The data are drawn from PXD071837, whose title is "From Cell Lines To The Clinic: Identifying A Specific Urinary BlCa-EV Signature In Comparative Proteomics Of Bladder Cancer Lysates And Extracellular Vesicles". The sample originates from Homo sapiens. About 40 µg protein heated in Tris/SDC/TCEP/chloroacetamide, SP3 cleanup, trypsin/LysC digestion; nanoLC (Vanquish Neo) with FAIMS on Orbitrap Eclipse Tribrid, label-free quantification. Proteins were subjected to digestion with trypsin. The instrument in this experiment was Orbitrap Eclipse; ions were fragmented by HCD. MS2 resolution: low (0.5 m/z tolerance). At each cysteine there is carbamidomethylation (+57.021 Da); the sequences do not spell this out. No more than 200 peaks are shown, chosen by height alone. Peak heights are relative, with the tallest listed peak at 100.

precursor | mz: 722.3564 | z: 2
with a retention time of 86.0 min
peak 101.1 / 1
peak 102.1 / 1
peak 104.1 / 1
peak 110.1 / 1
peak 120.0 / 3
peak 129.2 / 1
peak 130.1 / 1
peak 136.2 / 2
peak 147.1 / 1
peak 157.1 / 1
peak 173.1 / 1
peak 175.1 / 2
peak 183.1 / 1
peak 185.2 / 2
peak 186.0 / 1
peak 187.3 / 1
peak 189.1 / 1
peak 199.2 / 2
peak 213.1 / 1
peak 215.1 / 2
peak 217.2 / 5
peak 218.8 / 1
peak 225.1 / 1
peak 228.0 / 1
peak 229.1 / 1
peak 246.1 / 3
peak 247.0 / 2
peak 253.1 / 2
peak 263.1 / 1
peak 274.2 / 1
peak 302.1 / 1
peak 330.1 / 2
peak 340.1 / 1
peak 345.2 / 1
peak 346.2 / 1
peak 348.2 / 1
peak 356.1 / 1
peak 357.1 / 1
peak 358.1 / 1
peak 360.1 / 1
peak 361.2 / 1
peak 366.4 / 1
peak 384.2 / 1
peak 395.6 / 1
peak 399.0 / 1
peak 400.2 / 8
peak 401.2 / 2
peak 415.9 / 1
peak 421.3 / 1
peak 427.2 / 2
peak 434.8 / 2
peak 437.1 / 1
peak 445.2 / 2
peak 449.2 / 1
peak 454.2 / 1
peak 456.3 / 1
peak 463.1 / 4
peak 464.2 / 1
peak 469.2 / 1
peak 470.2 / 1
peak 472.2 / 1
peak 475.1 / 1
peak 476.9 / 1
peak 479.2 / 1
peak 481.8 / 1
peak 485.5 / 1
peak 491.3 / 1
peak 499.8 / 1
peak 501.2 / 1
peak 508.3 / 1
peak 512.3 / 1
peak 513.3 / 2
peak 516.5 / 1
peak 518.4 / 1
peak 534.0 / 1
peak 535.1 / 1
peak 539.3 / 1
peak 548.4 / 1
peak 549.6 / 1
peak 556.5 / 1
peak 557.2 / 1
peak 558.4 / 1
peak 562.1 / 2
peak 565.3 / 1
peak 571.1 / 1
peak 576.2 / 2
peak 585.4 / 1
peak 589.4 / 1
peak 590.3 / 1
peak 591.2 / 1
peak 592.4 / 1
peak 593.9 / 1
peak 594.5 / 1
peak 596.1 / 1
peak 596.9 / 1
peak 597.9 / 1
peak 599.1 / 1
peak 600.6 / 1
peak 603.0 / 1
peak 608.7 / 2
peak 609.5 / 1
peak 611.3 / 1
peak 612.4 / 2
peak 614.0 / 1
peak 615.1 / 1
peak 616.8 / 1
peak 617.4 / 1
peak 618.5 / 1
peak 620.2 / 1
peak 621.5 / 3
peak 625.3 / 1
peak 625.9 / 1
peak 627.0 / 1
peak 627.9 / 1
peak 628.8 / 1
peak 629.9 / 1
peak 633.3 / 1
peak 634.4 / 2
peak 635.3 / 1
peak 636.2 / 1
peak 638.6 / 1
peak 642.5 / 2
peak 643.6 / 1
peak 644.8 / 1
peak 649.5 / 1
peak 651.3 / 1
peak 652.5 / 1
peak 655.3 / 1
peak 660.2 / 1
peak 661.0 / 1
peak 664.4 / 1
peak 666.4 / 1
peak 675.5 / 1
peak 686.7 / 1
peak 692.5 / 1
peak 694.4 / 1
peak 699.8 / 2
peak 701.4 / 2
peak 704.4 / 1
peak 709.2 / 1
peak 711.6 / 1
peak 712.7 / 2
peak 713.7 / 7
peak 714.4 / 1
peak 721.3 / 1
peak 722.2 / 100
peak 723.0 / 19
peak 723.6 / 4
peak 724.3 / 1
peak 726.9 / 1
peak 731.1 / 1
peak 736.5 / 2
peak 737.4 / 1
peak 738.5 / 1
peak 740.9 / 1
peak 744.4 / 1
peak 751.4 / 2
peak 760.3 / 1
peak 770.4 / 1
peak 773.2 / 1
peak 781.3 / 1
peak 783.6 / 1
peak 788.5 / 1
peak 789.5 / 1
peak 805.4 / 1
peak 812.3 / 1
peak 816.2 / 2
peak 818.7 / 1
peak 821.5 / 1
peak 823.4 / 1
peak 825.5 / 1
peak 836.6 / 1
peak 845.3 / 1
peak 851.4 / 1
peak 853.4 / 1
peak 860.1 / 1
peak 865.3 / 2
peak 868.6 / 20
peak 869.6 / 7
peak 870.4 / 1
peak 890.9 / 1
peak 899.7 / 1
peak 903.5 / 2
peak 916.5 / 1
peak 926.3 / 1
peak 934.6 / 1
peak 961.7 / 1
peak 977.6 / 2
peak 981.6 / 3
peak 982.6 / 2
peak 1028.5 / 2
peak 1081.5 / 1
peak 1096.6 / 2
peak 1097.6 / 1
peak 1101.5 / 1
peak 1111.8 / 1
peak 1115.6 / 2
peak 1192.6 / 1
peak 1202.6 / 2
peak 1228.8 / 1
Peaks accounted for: 147.1 y1 +K, 246.1 y2 +V, 400.2 y4 +PG, 513.3 y5 +L, 642.5 y6 +E, 868.6 y8 +PE, 434.8 y8^2, 981.6 y9 +L, 1096.6 y10 +D, 217.2 b2 +DT, 348.2 b3 +M, 463.1 b4 +D, 576.2 b5 +L, 330.1 b3-H2O, 445.2 b4-H2O, 189.1 a2, 713.7 precursor-H2O^2, 104.1 Imm-M, 401.2 y4+i, 464.2 b4+i, 869.6 y8+i, 982.6 y9+i, 1097.6 y10+i
Peptide: DTMDLPEELPGVK (prob. 99%)
Modified residues: none; Molecular formula: C62H102N14O23S; Monoisotopic mass: 1442.6963 Da; Precursor mass error: +1.4 ppm; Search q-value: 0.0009; Protein's organism: Homo sapiens